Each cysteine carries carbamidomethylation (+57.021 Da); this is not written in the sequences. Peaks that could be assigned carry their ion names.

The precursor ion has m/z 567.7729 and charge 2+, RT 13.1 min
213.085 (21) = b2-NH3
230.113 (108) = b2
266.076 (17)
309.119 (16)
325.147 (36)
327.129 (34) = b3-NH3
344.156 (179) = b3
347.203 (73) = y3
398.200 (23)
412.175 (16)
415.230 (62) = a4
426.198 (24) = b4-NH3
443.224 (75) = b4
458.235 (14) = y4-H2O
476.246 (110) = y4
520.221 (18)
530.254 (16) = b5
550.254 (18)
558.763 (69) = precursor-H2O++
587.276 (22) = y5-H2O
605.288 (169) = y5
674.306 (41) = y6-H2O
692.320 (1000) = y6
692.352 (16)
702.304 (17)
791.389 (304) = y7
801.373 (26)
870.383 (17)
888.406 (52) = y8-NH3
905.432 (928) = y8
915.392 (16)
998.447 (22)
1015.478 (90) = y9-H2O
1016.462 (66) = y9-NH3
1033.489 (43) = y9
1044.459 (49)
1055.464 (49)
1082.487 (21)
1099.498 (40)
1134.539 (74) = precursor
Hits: {"TQNVSEETAR": "99%"}
PTMs: none | Formula: C44H75N15O20 | Error: -0.0 ppm | Matched intensity: 90% | Bonds covered: 7 of 9 | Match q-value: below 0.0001 | From protein: ATP-dependent zinc metalloprotease FtsH (ftsH, B8H444) | Protein positions: 533-542 | Species: Caulobacter vibrioides | Neutral mass: 1133.531 Da

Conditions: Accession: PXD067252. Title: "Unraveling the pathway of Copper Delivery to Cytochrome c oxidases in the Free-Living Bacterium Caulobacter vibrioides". Source species: Caulobacter vibrioides NA1000. Sample details: strain: NA1000; material: whole cells. Cleavage enzyme: trypsin. Measured on timsTOF Pro.